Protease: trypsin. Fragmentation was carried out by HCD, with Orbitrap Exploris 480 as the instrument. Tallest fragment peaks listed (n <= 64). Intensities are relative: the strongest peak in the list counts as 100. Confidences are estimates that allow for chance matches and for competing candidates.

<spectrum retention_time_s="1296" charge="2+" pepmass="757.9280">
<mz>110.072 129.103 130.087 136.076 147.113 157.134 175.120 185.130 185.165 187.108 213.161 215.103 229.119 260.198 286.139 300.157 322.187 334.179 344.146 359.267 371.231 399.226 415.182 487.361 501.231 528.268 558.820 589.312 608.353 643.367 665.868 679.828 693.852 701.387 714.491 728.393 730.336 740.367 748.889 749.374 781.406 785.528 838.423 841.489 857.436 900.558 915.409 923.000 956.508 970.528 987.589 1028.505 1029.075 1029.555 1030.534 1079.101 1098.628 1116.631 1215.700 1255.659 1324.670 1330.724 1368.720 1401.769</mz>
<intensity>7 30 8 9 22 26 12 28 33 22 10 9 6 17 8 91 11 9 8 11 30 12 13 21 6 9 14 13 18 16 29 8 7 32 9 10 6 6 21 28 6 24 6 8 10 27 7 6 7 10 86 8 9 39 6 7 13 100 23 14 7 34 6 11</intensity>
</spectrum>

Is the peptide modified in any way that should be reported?
Nope.

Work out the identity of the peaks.
y10: 1116.631
b3: 300.157
y9: 987.589
y12: 1330.724
int. VL-CO: 185.165
y13^2+: 701.387
y1-H2O: 129.103
a4: 371.231
y12^2+: 665.868
b2: 185.130
y8: 900.558
a2: 157.134
y7: 785.528
y11: 1215.700
y1: 147.113
int. DV-CO: 187.108
y4: 487.361
y11^2+: 608.353
y2: 260.198
b12: 1255.659
y10^2+: 558.820
int. ADVE: 415.182
y10-H2O: 1098.628
b4: 399.226
y3: 359.267
y13: 1401.769
int. VL: 213.161
y6: 714.491
b5: 528.268
int. DV: 215.103
int. DVE: 344.146
y1-NH3: 130.087
int. ADV: 286.139
b9: 915.409
int. VE: 229.119
b7: 730.336

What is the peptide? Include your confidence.
1) IADVESDANIKVLK - secure

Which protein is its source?
Heterodisulfide reductase, iron-sulfur-binding subunit, putative (DVU_0849, Q72DT0, Nitratidesulfovibrio vulgaris), residues 210 to 223.